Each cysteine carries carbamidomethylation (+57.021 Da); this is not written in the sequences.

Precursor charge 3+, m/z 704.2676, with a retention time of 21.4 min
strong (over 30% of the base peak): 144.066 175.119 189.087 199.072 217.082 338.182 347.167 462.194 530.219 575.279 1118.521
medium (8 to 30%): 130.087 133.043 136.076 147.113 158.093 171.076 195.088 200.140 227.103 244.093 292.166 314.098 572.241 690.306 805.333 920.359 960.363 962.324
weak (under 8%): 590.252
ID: DTDQDGRGDACDDDIDGDR [confident, 99%]
PTMs: only the fixed ones; Molecular formula: C77H119N27O41S; Explained intensity: 58%; Protein match: Cartilage oligomeric matrix protein (COMP, F6U3D3); Protein positions: 365-383; Observed mass: 2109.781 Da; Order not fixed by the main ion series: D1-T2, D3-D9, A10-C11, G17-D18
Peak labels: 133.043 (imm C(cam)), 158.093 (y1-NH3), 175.119 (y1), 189.087 (a2), 199.072 (b2-H2O), 217.082 (b2), 244.093 (DQ internal), 314.098 (b3-H2O), 347.167 (y3), 462.194 (y4), 575.279 (y5), 690.306 (y6), 805.333 (y7), 920.359 (y8), 960.363 (b9)

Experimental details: The sample under study is from Equus caballus. Sample conditions: material: synovial fluid; health: healthy; collection: post mortem, abattoir; extract: ProteoMiner low-abundance protein enrichment, on-bead tryptic digest. Digestion was done with trypsin. The experiment used Q Exactive as its mass spectrometer.